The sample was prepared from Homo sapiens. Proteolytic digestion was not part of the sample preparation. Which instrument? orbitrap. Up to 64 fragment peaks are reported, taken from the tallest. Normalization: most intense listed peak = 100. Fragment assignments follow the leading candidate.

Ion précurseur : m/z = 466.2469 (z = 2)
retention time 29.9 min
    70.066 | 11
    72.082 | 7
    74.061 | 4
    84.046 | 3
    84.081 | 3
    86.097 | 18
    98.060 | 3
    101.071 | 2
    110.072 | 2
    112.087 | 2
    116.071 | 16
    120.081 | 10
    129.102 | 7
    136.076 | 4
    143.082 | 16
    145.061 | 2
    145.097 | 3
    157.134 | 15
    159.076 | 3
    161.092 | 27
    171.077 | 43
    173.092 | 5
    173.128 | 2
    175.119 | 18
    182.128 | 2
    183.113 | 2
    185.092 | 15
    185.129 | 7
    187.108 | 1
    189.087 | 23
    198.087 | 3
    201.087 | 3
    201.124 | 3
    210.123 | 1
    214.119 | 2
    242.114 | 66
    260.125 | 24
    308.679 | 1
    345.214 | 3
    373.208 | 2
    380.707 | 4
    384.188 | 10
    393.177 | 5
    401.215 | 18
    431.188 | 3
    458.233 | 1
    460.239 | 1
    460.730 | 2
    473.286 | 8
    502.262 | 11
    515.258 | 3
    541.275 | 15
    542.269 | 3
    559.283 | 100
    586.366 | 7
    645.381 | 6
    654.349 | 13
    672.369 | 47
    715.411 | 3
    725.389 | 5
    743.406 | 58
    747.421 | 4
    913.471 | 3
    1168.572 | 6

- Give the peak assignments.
  y5 at 559.283, b3-H2O at 242.114, y7 at 743.406, y6 at 672.369, b2-H2O at 171.077, a2 at 161.092, b3 at 260.125, b2 at 189.087, y3 at 401.215, y1 at 175.119, imm. L/I at 86.097, y5-H2O at 541.275, internal AL-CO at 157.134, imm. P at 70.066, y4 at 502.262, y3-NH3 at 384.188, internal AL at 185.129, internal TA at 173.092, y7-H2O at 725.389, imm. T at 74.061, internal TA-CO at 145.097, imm. E-H2O at 84.046, a4 at 345.214, internal GT at 159.076, b4 at 373.208, imm. R-NH3 at 112.087

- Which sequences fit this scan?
    STALGTPER | secure

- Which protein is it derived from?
  Transcription factor SOX-5 (SOX5, P35711), residues 126 to 134.

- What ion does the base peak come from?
  The peak at m/z 559.283 comes from y5, that is, the last 5 residues (GTPER), charge 1+.